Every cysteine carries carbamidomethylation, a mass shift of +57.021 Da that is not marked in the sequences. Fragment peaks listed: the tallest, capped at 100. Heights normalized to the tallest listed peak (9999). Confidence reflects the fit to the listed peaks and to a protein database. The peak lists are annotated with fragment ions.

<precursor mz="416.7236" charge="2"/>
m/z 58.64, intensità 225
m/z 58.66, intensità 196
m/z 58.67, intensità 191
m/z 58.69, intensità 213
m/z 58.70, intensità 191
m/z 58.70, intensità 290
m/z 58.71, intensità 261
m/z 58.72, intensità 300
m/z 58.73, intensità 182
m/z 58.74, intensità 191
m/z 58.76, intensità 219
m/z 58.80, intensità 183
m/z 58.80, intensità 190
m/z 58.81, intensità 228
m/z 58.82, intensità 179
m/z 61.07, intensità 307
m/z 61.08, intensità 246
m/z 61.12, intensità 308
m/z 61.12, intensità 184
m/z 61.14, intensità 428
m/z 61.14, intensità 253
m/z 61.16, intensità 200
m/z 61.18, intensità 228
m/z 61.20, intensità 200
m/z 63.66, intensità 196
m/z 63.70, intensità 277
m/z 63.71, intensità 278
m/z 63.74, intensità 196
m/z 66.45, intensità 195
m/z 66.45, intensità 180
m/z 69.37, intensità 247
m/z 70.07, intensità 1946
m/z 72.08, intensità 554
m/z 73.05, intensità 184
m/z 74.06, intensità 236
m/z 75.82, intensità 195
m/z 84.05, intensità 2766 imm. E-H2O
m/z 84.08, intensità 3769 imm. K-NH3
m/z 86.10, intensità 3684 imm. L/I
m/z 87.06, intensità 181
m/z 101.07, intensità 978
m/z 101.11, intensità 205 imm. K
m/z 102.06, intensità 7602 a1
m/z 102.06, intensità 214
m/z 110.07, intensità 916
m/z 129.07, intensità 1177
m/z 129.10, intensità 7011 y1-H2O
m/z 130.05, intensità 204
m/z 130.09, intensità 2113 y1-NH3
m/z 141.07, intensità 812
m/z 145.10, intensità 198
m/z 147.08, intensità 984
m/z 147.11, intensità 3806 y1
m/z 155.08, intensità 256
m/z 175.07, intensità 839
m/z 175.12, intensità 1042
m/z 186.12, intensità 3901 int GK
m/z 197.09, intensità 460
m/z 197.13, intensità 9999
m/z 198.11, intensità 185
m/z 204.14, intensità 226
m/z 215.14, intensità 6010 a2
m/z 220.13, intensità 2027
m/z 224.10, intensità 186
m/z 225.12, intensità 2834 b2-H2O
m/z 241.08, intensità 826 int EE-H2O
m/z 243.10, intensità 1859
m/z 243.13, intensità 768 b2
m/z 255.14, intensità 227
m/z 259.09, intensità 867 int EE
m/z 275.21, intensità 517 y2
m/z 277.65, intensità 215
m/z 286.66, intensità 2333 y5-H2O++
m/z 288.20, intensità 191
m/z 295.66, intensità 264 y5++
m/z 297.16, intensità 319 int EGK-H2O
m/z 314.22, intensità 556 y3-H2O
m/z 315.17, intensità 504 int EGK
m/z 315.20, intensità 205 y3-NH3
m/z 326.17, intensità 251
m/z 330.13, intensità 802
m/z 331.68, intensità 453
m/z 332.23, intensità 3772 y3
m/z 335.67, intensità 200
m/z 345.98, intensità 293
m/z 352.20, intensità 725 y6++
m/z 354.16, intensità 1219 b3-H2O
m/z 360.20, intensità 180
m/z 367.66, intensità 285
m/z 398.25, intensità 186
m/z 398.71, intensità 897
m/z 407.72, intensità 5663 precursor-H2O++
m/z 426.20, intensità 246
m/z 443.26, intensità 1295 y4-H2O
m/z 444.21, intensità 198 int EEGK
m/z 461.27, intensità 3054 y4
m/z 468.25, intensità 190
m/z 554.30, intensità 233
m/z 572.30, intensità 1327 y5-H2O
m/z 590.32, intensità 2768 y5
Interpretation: ELEEGKK, confident
Calculated monoisotopic mass: 831.4338 Da
Cleavages seen: 6 of 6
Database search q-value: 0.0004
Observed mass: 831.433 Da
Order taken from the database: none

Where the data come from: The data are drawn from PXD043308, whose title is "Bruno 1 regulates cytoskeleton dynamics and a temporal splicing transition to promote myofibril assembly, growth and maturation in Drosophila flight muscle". Sampled organism(s): Drosophila melanogaster. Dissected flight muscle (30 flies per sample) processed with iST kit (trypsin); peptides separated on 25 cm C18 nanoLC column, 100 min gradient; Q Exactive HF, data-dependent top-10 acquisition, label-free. Peptides were produced with trypsin as the protease. Instrument and fragmentation method: Q Exactive HF, HCD.